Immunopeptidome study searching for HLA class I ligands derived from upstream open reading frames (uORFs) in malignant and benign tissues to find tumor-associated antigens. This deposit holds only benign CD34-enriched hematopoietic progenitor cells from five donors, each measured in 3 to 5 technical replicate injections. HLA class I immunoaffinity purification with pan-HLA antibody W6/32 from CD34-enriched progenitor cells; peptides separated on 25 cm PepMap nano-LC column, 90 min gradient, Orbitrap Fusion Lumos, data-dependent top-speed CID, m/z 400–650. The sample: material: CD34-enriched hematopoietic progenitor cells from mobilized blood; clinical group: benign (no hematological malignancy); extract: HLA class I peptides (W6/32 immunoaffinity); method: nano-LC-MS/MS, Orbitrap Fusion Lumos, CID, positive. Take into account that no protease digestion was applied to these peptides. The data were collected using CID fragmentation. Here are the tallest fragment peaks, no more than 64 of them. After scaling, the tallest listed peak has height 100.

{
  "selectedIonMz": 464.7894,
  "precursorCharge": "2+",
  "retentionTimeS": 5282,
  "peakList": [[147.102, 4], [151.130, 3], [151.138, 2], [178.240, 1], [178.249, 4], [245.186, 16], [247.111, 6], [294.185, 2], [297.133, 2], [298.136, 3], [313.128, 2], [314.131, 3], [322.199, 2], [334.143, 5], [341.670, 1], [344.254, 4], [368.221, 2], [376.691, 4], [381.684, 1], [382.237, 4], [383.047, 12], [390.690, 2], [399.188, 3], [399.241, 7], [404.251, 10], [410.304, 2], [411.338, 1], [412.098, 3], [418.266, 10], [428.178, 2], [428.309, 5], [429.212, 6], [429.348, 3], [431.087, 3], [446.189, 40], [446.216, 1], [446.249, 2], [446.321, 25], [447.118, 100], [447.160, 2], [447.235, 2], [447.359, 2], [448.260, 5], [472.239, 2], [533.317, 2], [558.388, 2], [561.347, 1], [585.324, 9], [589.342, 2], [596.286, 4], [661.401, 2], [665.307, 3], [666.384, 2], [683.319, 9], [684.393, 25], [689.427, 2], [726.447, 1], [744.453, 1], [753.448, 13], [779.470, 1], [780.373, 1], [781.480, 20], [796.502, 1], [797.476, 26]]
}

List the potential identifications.
ALADTLVLL, probable or EKVDLVLL, outside chance

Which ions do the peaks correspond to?
b8 = 797.476; b7 = 684.393; y2 = 245.186; b6 = 585.324; y3 = 344.254; y5 = 558.388; b7-H2O = 666.384; b5 = 472.239; b8-H2O = 779.470; y7 = 744.453

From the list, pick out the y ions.
y2, y3, y5 and y7.

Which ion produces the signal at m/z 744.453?
Assignment for m/z 744.453: y7, i.e. the last 7 residues (ADTLVLL), charge 1+.